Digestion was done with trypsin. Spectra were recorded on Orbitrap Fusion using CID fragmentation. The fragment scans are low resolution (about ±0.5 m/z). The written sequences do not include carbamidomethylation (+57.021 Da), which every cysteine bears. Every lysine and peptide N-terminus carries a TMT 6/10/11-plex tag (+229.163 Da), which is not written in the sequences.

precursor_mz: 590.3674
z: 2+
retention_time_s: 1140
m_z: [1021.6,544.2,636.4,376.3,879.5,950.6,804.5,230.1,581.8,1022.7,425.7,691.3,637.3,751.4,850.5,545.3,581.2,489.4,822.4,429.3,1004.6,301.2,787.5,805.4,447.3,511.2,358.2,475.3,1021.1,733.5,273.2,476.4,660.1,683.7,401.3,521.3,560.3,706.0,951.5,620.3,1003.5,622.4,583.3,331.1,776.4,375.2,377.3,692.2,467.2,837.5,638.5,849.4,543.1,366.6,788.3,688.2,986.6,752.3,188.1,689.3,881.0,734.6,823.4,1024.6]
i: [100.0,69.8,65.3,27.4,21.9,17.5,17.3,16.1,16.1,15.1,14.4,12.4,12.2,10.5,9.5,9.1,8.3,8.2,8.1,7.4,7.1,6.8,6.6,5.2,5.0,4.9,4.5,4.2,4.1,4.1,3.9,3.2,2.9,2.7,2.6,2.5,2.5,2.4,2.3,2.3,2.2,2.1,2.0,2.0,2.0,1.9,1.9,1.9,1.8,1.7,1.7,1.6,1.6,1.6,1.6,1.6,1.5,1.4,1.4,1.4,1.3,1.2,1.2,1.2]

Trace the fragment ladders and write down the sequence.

Precursor m/z 590.3674 at 2+ works out to 1178.720 Da neutral mass.

y ions read from the C-terminal end; the starting point is water plus a proton (19.018):
y1 376.3: +357.3 = K(+229.16)
y2 489.4: +113.1 = L/I
y3 636.4: +147.0 = F
y4 751.4: +115.0 = D
y5 822.4: +71.0 = A
y6 879.5: +57.1 = G
How far from the last y ion to MH+? 300.2 = A with the terminal +229.16

b series, N-terminal residue first, counted from a proton (1.007):
b1 301.2: +300.2 = A with the terminal +229.16
b? 429.3: +128.1 = a gap, perhaps Q, or A + G
b? 544.2: +114.9 = D
b? 691.3: +147.1 = F
Subtracting water and the last b ion from MH+: 470.4 = a gap, perhaps K(+229.16) + L/I

AGADFIK is the matched peptide, and its calculated mass is 1178.707 Da. The ladders do not distinguish L from I.

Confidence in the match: very high, 99%
Peak labels:
- y_1, 376.3
- y_2, 489.4
- y_3, 636.4
- y_4, 751.4
- y_5, 822.4
- y_6, 879.5
- b_1, 301.2
- b_3, 429.3
- b_4, 544.2
- b_5, 691.3
- y_4-H2O, 733.5
- a_1, 273.2
- a_3, 401.3
- b_6 or y_5-H2O, 804.5
- parent-H2O++, 581.2
- y_1 iso1, 377.3
- b_4 iso1, 545.3
- y_3 iso1, 637.3
- b_5 iso1, 692.2
- y_4-H2O iso1, 734.6
- y_4 iso1, 752.3
- y_5 iso1, 823.4